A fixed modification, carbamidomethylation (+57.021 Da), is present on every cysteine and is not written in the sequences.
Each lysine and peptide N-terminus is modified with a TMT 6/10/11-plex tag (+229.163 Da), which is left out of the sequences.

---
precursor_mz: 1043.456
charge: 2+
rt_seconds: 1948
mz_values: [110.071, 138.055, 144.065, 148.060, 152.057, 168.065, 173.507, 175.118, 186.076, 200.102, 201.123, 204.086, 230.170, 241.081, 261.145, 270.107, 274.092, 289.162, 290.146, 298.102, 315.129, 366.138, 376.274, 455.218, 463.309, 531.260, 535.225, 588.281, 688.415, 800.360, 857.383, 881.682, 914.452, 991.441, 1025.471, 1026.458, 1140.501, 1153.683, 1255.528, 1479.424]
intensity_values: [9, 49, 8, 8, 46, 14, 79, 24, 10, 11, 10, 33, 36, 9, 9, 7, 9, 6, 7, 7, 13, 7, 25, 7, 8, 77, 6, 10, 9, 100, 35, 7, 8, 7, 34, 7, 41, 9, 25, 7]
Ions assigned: 148.060 -> y1 +E | 261.145 -> y2 +L | 531.260 -> b3 +EGD | 588.281 -> b4 +G | 800.360 -> b6 +PD | 857.383 -> b7 +G | 1025.471 -> b9 +PA | 1140.501 -> b10 +D | 1255.528 -> b11 +D | 200.102 -> internal AQ | 270.107 -> internal DGP | 315.129 -> internal QAD | 230.170 -> tag ion
Best candidate: EGDGPDGPADDGAGAQADLE [90%]
Modified residues: only the fixed ones | Chemical formula: C81[13C]4H129N22[15N]O38 | Monoisotopic mass: 2084.8973 Da | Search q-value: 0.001 | Protein's organism: Homo sapiens

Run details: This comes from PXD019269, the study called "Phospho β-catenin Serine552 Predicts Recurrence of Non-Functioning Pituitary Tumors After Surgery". The sample comes from Homo sapiens. Sample conditions: material: pituitary tumour tissue; clinical group: non-functioning pituitary tumour; extract: TiO2 phosphopeptide enrichment; tmt channels: non-invasive/non-recurrent (126), invasive (127, 129), recurrent (130); fraction: bRPLC fraction 3. Digest: trypsin. Tandem mass spectra were obtained on LTQ Orbitrap by means of HCD fragmentation.